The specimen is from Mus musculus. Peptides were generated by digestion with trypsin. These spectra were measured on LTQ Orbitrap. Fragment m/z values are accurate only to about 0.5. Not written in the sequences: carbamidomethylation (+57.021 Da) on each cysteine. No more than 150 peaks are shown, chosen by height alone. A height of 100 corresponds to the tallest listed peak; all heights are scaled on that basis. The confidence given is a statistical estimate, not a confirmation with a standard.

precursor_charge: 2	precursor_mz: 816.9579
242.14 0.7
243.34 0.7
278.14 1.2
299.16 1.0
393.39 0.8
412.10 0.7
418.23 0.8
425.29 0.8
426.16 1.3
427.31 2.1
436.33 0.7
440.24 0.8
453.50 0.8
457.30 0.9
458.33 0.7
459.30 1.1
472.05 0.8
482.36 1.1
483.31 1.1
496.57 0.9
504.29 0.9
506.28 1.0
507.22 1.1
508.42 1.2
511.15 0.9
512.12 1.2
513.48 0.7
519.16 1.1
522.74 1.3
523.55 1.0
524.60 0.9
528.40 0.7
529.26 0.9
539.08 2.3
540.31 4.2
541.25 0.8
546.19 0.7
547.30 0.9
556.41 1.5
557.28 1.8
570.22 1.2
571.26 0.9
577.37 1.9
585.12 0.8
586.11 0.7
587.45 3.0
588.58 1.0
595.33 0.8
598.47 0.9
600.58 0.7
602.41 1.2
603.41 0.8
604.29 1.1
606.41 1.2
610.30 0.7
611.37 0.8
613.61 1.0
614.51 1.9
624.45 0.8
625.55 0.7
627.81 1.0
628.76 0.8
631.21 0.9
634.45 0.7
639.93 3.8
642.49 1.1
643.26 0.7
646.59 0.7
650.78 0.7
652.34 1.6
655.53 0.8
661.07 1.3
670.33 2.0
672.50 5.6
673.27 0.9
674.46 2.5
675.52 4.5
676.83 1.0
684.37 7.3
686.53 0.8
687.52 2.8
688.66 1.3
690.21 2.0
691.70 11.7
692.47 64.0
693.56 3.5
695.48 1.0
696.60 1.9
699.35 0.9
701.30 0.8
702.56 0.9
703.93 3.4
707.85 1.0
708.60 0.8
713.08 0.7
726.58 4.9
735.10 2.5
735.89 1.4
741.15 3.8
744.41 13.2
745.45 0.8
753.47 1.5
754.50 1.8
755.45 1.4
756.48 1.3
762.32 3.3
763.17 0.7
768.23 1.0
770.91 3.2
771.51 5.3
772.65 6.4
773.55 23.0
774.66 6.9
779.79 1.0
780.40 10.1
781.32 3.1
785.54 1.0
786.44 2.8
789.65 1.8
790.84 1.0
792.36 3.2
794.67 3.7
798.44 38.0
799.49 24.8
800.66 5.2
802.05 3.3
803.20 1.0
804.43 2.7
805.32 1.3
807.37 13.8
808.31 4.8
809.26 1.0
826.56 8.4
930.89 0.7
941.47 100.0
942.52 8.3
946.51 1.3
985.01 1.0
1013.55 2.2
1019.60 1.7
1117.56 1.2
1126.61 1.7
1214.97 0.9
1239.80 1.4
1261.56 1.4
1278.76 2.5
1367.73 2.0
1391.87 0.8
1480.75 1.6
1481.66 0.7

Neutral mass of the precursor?
Result 1631.901 Da; calc: (m/z − 1.00728) × 2.

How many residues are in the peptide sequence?
Peptide length = 14 residues.

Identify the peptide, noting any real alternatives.
IQIPR(+6)PDDPSNQIK(+6) (near certain)

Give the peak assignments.
b8 941.47 | y6 692.47 | a7 798.44 | y7 807.37 | b7 826.56 | b8 M+1 942.52 | b12++ 684.37 | y7 M+1 808.31 | y11++ 639.93 | y12-H2O++ 687.52 | y11 1278.76 | y6-H2O 674.46

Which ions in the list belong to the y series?
y6, y7 and y11.

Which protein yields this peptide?
Vigilin (Hdlbp, Q8VDJ3), residues 184 to 197.

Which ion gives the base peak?
The peak at m/z 941.47 is assigned to b8, which represents the first 8 residues (IQIPRPDD), charge 1+.

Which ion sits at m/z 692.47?
The peak at m/z 692.47 belongs to y6, i.e. the last 6 residues (PSNQIK), charge 1+.